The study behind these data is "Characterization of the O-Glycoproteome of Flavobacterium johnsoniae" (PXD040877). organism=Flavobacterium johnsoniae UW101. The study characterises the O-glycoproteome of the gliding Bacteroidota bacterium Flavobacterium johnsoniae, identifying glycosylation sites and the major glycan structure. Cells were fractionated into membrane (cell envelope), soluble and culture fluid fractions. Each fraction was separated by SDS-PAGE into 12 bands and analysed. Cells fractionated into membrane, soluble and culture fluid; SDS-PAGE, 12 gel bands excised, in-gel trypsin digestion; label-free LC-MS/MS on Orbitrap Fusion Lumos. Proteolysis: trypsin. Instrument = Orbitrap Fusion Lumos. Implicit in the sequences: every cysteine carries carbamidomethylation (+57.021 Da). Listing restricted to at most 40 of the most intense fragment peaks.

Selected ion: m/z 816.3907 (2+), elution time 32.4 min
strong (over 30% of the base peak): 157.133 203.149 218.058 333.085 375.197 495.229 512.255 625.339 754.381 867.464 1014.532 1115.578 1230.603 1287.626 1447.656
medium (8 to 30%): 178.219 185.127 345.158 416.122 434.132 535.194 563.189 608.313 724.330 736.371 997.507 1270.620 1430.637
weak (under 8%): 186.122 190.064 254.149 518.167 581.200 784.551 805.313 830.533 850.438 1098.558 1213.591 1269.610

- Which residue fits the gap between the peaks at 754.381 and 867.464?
  gap=113.083; residue=leucine or isoleucine (L/I); residue mass=113.084

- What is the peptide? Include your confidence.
  - AICGDTFLELHGDR[Dimethyl] | fairly high, 90%

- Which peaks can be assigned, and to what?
  157.133 a2
185.127 b2
186.122 y1-NH3
190.064 internal-CG-CO
203.149 y1
218.058 internal-CG
333.085 internal-CGD
345.158 b3
375.197 y3
434.132 internal-CGDT
495.229 y4-NH3
512.255 y4
608.313 y5-NH3
625.339 y5
724.330 y12++
736.371 y6-H2O
754.381 y6
850.438 y7-NH3
867.464 y7
997.507 y8-NH3
1014.532 y8
1098.558 y9-NH3
1115.578 y9
1230.603 y10
1269.610 y11-H2O
1270.620 y11-H2O M+1
1287.626 y11
1430.637 y12-NH3
1447.656 y12